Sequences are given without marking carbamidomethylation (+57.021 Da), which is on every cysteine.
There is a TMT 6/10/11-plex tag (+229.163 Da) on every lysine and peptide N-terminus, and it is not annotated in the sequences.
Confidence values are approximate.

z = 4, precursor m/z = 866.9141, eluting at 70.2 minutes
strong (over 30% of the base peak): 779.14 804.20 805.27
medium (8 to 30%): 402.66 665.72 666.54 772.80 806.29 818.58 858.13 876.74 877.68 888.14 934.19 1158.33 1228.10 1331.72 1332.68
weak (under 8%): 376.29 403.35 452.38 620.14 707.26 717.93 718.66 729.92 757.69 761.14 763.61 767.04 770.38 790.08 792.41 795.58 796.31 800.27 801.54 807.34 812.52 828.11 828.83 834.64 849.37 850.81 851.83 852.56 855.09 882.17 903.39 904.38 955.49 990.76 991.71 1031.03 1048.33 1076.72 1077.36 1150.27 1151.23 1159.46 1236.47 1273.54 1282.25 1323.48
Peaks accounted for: 376.29: y1; 620.14: y3; 707.26: y4; 804.20: y5; 402.66: y5²⁺; 903.39: y6; 1150.27: y8; 779.14: b9²⁺; 876.74: b11²⁺; 934.19: b12²⁺; 990.76: b13²⁺; 1158.33: b16²⁺; 729.92: b9-H3PO4²⁺; 1282.25: b19-H3PO4²⁺; 665.72: b7²⁺ or b8-H3PO4²⁺; 805.27: y5+i; 1151.23: y8+i
Peptide: KFT[Phospho]DEGNPEPVNNNGYSCVPSDEK (0.99)
Modified residues: phosphorylation on T3 | Intensity explained: 49% | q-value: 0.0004 | Protein match: Solute carrier organic anion transporter family member 1B2 (Slco1b2, Q9JJL3) | Residues: 660-683 | Observed mass: 3463.627 Da | Residues whose order the peaks leave open: K1-E9, P10-V11, N14-Y16, S17-C18, D22-E23

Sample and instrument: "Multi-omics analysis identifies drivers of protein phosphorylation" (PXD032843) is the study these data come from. The material is from Mus musculus. Sample details: strain: Collaborative Cross strains (mixed in multiplex); material: liver; treatment: fasted 6 hours; extract: Fe-NTA phosphopeptide enrichment; multiplexed samples: male and female mice of 58 Collaborative Cross strains plus pooled reference. Proteolysis was carried out with trypsin. Ion dissociation was performed by CID. Expect fragment mass errors of up to 0.5 m/z.